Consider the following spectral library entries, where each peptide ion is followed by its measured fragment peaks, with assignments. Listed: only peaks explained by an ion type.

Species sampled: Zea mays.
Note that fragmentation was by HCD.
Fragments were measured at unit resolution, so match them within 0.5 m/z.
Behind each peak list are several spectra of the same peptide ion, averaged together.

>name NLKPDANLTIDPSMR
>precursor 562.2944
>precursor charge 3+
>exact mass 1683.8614
Mass       Rel. Int.  annotation
--------------------------------
175.16     94         y1+
200.21     131        a2+
228.19     50         b2+
306.19     53         y2+
393.29     32         y3+
453.33     38         b4+
472.28     35         y4-H2O+
473.31     66         y4-NH3+
490.34     999        y4+
491.33     162        y4+ isotope
605.39     156        y5+
639.46     91         b6+
718.44     171        y6+
719.39     47         y6+ isotope
753.49     213        b7+
754.47     73         b7+ isotope
819.53     216        y7+
820.43     58         y7+ isotope
866.59     43         b8+
949.62     36         b9-H2O+
How sure: almost certain

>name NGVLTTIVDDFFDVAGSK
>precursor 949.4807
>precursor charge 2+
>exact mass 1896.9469
Mass       Rel. Int.  annotation
--------------------------------
129.27     136        y1-H2O+
172.08     395        b2+
243.18     135        a3+
254.12     169        b3-NH3+
271.18     999        b3+
291.25     153        y3+
362.29     235        y4+
384.34     117        b4+
461.35     278        y5+
467.36     119        b5-H2O+
568.37     139        b6-H2O+
576.42     204        y6+
723.44     150        y7+
814.64     260        y15++
870.52     284        y8+
985.59     242        y9+
1100.53    510        y10+
1101.53    125        y10+ isotope
1199.63    650        y11+
1200.70    227        y11+ isotope
1312.77    414        y12+
1313.86    143        y12+ isotope
1413.85    340        y13+
1414.84    119        y13+ isotope
1514.86    250        y14+
1515.94    118        y14+ isotope
1627.93    147        y15+
How sure: almost certain